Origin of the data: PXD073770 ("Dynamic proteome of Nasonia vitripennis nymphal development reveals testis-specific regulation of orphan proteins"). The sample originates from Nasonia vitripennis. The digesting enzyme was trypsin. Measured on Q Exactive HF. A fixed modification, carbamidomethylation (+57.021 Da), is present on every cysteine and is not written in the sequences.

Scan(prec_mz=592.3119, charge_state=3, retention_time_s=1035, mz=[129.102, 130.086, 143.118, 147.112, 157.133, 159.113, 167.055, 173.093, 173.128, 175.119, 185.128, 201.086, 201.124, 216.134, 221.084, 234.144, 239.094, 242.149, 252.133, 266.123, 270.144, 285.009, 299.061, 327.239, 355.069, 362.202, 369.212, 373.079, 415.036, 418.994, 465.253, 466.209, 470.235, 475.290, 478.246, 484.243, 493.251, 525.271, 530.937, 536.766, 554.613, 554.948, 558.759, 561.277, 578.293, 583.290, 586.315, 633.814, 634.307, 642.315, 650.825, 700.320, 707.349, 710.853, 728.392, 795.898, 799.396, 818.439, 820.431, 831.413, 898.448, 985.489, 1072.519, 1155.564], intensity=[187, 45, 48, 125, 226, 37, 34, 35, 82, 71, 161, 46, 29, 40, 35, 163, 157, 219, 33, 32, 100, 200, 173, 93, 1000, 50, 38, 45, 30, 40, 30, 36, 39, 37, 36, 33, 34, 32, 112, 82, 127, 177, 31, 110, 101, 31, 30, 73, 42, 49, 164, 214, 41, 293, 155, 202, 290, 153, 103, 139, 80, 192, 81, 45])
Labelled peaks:
129.102 → y1-H2O
130.086 → y1-NH3
147.112 → y1
157.133 → a2
173.093 → y3-NH3^2
185.128 → b2
216.134 → y2-H2O
234.144 → y2
242.149 → b3
362.202 → y3
470.235 → b9-H2O^2
475.290 → y4
478.246 → y8^2
530.937 → y14^3
554.613 → y15^3
554.948 → y15^3 13C
578.293 → y10^2
586.315 → prec-H2O^3
633.814 → y11-NH3^2
642.315 → y11^2
650.825 → b12^2
710.853 → y12^2
795.898 → y14^2
818.439 → y7
820.431 → b8
831.413 → y15^2
1155.564 → y10
Ranked matches:
  LAGIHQAEHSQQIQSK (99%)
Error: +0.9 ppm | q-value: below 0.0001 | Observed mass: 1773.914 Da | Order not fixed by the main ion series: A7-E8, S10-Q12
Probably mixed in: LSSVVTEHDAK/2 at m/z 593.31, with b2 201.124, y6 700.320, y7 799.396, y9 985.489, y10 1072.519